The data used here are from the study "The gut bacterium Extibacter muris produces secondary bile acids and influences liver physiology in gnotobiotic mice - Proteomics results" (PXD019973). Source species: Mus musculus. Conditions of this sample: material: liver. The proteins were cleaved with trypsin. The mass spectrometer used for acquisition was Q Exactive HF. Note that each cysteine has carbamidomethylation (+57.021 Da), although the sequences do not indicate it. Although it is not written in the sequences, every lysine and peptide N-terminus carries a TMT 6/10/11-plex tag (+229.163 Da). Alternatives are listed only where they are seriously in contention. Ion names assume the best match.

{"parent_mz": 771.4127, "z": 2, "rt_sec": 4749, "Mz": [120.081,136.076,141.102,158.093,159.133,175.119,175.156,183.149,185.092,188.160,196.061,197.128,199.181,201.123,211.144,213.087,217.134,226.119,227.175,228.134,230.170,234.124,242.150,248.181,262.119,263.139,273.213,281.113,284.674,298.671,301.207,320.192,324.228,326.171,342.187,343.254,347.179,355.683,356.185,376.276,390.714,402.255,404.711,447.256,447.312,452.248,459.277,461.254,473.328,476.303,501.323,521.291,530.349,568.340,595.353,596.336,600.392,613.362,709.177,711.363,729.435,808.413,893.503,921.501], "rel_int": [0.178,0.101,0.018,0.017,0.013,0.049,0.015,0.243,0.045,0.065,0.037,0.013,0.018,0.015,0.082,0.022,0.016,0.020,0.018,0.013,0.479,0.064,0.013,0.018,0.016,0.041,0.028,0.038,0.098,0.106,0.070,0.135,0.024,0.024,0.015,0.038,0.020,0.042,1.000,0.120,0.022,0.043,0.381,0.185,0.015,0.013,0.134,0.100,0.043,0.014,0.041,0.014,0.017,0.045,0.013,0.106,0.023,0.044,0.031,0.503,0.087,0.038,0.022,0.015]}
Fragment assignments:
120.08: imm F
230.17: tag ion
273.21: a1
281.11: y2
301.21: b1
324.23: internal-PII
326.17: internal-DPI
402.26: b2
404.71: b6^2+
452.25: b7-H2O^2+
459.28: b3
461.25: b7^2+
568.34: a4
596.34: b4
711.36: b5
808.41: b6
893.50: a7
921.50: b7
Best match: ATGHDPIILNFD
ID confidence: 0.99
PTMs: only the fixed ones; Elemental formula: C67[13C]4H109N16[15N]O21; Share of listed intensity explained: 42%; Bonds covered: 8 of 11; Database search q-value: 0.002; Protein: Prolyl-tRNA synthetase associated domain-containing protein 1 (Prorsd1, Q9D820); Location: 158-169